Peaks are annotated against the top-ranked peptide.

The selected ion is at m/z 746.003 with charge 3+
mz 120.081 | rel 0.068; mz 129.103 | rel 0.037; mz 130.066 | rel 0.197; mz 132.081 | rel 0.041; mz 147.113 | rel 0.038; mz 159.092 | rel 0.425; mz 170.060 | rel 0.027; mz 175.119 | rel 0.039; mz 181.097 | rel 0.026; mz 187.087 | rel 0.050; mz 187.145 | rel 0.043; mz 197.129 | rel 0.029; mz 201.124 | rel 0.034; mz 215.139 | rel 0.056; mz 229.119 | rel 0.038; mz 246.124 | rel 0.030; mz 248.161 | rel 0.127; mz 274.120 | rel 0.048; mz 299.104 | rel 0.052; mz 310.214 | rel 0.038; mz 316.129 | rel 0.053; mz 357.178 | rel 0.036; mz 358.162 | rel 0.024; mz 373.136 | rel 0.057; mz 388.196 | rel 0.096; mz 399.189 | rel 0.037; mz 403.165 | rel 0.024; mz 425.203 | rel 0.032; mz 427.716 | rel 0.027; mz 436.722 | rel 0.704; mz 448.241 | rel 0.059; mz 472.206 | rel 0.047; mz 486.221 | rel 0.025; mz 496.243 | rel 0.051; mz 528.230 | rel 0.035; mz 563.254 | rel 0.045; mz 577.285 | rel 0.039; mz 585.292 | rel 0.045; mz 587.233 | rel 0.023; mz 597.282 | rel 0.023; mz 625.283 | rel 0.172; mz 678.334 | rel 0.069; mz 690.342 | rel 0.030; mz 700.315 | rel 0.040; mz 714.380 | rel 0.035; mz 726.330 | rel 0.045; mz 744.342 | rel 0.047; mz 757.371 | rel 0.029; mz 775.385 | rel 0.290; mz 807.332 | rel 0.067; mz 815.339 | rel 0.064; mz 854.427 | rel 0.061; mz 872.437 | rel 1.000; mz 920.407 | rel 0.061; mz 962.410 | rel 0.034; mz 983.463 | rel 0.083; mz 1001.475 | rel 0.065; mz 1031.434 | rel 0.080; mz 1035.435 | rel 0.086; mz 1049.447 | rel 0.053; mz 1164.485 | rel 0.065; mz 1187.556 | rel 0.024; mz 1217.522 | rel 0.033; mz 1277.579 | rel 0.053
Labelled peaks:
- 147.113: y1
- 248.161: y2
- 448.241: y4
- 577.285: y5
- 678.334: y6
- 775.385: y7
- 388.196: y7 2+
- 872.437: y8
- 436.722: y8 2+
- 1001.475: y9
- 1187.556: y10
- 229.119: b2
- 357.178: b4
- 486.221: b5
- 585.292: b6
- 700.315: b7
- 815.339: b8
- 962.410: b9
- 1049.447: b10
- 129.103: y1-H2O
- 757.371: y7-H2O
- 854.427: y8-H2O
- 427.716: y8-H2O 2+
- 983.463: y9-H2O
- 1031.434: b10-H2O
- 1217.522: b11-H2O
- 201.124: a2
- 246.124: internal SW-CO
- 274.120: internal SW
- 316.129: internal WE
- 373.136: internal N(deam)GAE
- 399.189: internal PTEA
- 403.165: internal SWE
- 425.203: internal EPPT
- 496.243: internal PPTEA
- 528.230: internal PTEAE
- 625.283: internal PPTEAE
- 120.081: imm(F)
- 159.092: imm(W)
ID: LN(deam)GAEVDDFSWEPPTEAETK
Confidence: 99%
PTMs: deamidation on N2
Calculated mass: 2234.9855 Da
Intensity explained: 77%
Cleavages seen: 16 of 19
Protein's organism: Homo sapiens
Observed mass: 2234.987 Da

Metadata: Biological source: Homo sapiens. Which fragmentation method? HCD.